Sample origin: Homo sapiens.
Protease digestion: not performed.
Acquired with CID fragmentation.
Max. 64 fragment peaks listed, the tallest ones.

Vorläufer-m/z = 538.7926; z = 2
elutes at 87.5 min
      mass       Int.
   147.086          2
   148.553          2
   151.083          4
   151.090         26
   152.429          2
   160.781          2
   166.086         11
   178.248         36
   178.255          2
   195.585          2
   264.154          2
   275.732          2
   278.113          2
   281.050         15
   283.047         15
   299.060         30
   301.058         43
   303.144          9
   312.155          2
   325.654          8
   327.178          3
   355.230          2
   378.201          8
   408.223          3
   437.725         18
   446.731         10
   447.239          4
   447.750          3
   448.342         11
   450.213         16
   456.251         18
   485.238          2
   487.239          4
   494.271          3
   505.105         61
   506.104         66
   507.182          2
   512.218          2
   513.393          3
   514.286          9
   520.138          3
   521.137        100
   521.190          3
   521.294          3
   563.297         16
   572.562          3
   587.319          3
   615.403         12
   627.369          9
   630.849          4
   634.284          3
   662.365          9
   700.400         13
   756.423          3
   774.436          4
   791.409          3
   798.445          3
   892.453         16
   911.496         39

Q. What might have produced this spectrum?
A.
#1 ALTEVLFHF	99%

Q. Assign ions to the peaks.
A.
166.086  y1
303.144  y2
437.725  y7-H2O++
446.731  y7++
450.213  y3
456.251  b8++
494.271  y8-H2O++
514.286  b5
563.297  y4
627.369  b6
662.365  y5
756.423  b7-H2O
774.436  b7
791.409  y6
892.453  y7
911.496  b8

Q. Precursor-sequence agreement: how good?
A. +0.4 ppm, based on a calculated m/z of 538.7924.